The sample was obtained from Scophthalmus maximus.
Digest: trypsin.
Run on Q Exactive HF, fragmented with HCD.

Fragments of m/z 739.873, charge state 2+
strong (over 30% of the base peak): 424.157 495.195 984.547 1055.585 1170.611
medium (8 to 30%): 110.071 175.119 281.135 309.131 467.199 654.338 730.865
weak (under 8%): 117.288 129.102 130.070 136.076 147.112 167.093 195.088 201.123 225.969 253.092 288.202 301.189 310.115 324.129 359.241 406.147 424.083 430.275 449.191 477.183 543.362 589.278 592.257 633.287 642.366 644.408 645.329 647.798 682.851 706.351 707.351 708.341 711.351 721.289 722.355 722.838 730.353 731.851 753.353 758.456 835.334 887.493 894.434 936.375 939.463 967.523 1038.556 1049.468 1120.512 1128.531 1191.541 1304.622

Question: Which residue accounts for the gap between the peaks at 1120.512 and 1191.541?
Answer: They sit 71.029 apart, and that matches alanine (A) (residue mass 71.037).

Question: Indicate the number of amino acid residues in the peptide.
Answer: Number of residues: 15.

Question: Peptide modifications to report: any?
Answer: No modification to report.

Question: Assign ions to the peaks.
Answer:
- 175.119: y1 +R
- 288.202: y2 +I
- 359.241: y3 +A
- 430.275: y4 +A
- 543.362: y5 +I
- 644.408: y6 +T
- 758.456: y7 +N
- 887.493: y8 +E
- 984.547: y9 +P
- 1055.585: y10 +A
- 1170.611: y11 +D
- 654.338: y12++ +H
- 682.851: y13++ +G
- 309.131: b4
- 424.157: b5 +D
- 495.195: b6 +A
- 721.289: b8 +PE
- 835.334: b9 +N
- 936.375: b10 +T
- 1049.468: b11 +I
- 1120.512: b12 +A
- 1191.541: b13 +A
- 1304.622: b14 +I
- 967.523: y9-NH3
- 1038.556: y10-NH3
- 645.329: y12-H2O++
- 406.147: b5-H2O
- 477.183: b6-H2O
- 281.135: a4
- 467.199: a6
- 730.865: precursor-H2O++
- 167.093: internal GH-CO
- 195.088: internal GH
- 253.092: internal HD
- 310.115: internal GHD
- 324.129: internal HDA
- 110.071: imm. H

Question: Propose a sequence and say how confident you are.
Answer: GGGHDAPENTIAAIR
Conf.: 0.99

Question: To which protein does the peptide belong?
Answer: Glycerophosphodiester phosphodiesterase 1 (gde1, A0A8D2ZJ09), residues 75 to 89; it is shared, with other genes numbering 1.

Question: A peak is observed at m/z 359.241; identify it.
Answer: Peak m/z 359.241 -> y3: the last 3 residues (AIR), charge 1+.

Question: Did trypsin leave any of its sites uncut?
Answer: Count: 0.

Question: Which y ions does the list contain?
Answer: y1, y2, y3, y4, y5, y6, y7, y8, y9, y10, y11, y12 and y13.